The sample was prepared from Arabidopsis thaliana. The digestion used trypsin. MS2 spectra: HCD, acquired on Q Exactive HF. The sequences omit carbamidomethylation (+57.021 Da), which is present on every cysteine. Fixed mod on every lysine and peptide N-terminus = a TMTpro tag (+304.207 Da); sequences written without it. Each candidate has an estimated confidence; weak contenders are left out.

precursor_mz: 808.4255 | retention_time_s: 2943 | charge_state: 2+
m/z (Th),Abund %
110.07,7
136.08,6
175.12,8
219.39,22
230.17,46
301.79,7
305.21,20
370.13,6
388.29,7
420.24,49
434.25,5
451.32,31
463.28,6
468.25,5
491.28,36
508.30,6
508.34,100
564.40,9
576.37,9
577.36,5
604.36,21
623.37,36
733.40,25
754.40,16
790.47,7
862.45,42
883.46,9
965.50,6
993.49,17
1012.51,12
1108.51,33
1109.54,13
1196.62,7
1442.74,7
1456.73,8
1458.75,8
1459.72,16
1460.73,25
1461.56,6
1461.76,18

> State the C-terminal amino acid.
K, that is, lysine.

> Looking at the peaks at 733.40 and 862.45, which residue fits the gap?
The gap comes to 129.05. The residue that fits is glutamate (E), residue mass 129.04.

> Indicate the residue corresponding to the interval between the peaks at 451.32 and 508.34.
The peaks are 57.02 apart, matching glycine (G) with residue mass 57.02.

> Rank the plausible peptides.
DAIEEMN[Deamidated]GK (0.99)

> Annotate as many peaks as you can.
305.21 → tag ion
420.24 → b1+
451.32 → y1+
463.28 → a2+
491.28 → b2+
508.34 → y2+
576.37 → a3+
604.36 → b3+
623.37 → y3+
733.40 → b4+
754.40 → y4+
862.45 → b5+
993.49 → b6+
1108.51 → b7+

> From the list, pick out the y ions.
y1, y2, y3 and y4.